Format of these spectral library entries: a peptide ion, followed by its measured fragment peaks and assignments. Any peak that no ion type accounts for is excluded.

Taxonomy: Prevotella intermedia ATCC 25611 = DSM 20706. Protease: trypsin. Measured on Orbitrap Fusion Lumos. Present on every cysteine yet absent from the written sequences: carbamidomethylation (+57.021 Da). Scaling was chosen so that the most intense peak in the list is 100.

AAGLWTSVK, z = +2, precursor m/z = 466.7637
86.096; 57 imm. L/I
115.086; 100 a2
129.102; 19 y1-H2O
143.081; 57 b2
143.118; 19 internal GL-CO
147.112; 22 y1
159.091; 31 imm. W
171.112; 12 internal GL
200.102; 37 b3
333.212; 25 y3
434.261; 44 y4
602.331; 14 y5-H2O
620.339; 60 y5
790.445; 50 y7
Confidence in the match: 99%

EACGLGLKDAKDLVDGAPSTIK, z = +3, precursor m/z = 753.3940
129.102; 40 y1-H2O
130.086; 9 y1-NH3
133.043; 21 imm. C(cam)
147.112; 18 y1
173.092; 16 a2
183.076; 8 b2-H2O
201.087; 8 b2
201.123; 9 internal DL-CO
218.059; 6 internal CG
229.118; 5 internal DL
260.197; 8 y2
315.166; 5 internal KDA
331.143; 6 internal CGL
343.107; 13 b3-H2O
361.117; 8 b3
361.244; 5 y3
400.129; 18 b4-H2O
418.139; 6 b4
527.319; 6 y5-H2O
545.329; 34 y5
570.234; 10 b6-H2O
616.366; 5 y6
620.803; 19 b12-H2O++
629.809; 11 b12++
673.388; 40 y7
686.349; 5 b13++
686.701; 5 y20+++
710.382; 7 y21+++
747.391; 8 p-H2O+++
779.426; 10 y15++
788.415; 100 y8
864.481; 15 y17++
887.482; 39 y9
926.440; 8 b9-H2O
944.449; 9 b9
949.532; 10 y19++
997.479; 6 b10-H2O
1000.566; 10 y10
1015.491; 8 b10
1029.550; 9 y20++
1115.593; 14 y11
Confidence in the match: 99%

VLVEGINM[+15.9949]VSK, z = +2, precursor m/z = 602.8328
86.096; 35 imm. L/I
129.102; 17 y1-H2O
130.086; 5 y1-NH3
143.118; 5 internal GI-CO
147.113; 14 y1
171.112; 9 internal GI
185.165; 100 a2
201.123; 17 internal VE-CO
213.160; 95 b2
229.118; 17 internal VE
234.145; 12 y2
286.140; 6 internal VEG
312.228; 10 b3
333.212; 4 y3
432.191; 5 internal GINM[+15.9949]
480.249; 6 y4
530.293; 10 y5-CH4SO
594.292; 16 y5
643.379; 4 y6-CH4SO
700.399; 25 y7-CH4SO
707.375; 5 y6
764.397; 49 y7
829.441; 23 y8-CH4SO
875.426; 8 y8-H2O
893.438; 49 y8
928.509; 30 y9-CH4SO
992.506; 46 y9
1105.591; 6 y10
Confidence in the match: 99%